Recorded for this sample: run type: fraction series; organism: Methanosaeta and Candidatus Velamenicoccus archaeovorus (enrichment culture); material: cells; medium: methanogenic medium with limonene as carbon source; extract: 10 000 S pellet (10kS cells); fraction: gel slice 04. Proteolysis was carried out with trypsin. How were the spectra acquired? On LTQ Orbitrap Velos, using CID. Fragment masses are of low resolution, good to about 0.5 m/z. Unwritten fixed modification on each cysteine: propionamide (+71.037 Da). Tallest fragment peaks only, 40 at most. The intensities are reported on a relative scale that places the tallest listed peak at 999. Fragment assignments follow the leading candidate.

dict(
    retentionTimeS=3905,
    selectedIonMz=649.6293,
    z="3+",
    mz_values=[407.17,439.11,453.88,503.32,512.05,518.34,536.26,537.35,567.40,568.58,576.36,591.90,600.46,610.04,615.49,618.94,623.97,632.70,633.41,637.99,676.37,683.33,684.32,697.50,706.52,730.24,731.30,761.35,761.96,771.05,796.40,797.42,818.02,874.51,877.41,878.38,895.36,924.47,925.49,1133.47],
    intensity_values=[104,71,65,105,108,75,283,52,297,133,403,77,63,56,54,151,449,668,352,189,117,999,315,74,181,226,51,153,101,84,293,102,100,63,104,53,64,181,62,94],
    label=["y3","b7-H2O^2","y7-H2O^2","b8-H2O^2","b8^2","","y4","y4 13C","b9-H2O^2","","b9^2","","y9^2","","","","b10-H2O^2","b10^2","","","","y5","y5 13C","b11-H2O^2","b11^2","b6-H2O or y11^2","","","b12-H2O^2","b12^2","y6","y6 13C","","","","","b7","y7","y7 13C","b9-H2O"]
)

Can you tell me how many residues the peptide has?
The peptide has 15 residues.

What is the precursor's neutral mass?
Computed: 1945.866 Da. Method: (m/z − 1.00728) × 3.

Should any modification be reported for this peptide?
None to report.

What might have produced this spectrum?
ESDRMEFQQLFETMR
How sure: 0.99

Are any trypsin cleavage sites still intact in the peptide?
1, namely after R4.